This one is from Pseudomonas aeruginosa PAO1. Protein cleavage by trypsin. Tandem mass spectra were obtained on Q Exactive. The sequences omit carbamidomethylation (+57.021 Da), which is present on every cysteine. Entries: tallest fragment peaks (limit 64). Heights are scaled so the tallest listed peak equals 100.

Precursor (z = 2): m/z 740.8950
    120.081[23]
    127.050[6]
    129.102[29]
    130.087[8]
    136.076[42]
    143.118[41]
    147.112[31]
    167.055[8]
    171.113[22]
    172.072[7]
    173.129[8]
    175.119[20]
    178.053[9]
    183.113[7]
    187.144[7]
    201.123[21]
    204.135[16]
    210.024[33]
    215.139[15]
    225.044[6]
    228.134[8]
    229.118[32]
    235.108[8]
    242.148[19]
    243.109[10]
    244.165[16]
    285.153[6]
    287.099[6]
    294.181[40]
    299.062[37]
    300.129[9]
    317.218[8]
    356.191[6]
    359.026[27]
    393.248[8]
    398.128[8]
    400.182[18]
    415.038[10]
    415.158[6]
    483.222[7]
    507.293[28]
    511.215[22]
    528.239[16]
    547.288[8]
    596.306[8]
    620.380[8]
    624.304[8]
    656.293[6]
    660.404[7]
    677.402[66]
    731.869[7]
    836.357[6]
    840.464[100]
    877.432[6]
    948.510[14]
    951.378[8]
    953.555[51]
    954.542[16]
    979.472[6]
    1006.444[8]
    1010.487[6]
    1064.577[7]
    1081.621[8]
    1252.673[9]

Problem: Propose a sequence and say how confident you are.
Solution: LDGNQLYGINVFK
Conf.: 0.99

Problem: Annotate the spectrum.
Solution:
m/z 120.081: imm F
m/z 129.102: y1-H2O+
m/z 130.087: y1-NH3+
m/z 136.076: imm Y
m/z 143.118: int. GI-CO
m/z 147.112: y1+
m/z 171.113: int. GI
m/z 172.072: int. GN
m/z 201.123: a2+
m/z 228.134: int. IN
m/z 229.118: b2+
m/z 242.148: int. QL
m/z 243.109: int. NQ
m/z 285.153: int. GIN
m/z 287.099: int. DGN
m/z 294.181: y2+
m/z 300.129: int. GNQ
m/z 356.191: int. NQL
m/z 393.248: y3+
m/z 400.182: b4+
m/z 415.158: int. DGNQ
m/z 507.293: y4+
m/z 511.215: b5-NH3+
m/z 528.239: b5+
m/z 620.380: y5+
m/z 624.304: b6-NH3+
m/z 677.402: y6+
m/z 840.464: y7+
m/z 953.555: y8+
m/z 1064.577: y9-NH3+
m/z 1081.621: y9+
m/z 1252.673: y11+

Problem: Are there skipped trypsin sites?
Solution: No, none.

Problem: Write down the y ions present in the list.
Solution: y1, y2, y3, y4, y5, y6, y7, y8, y9 and y11.

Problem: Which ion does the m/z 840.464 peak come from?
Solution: For m/z 840.464, the assignment is y7+: the last 7 residues (YGINVFK), charge 1+.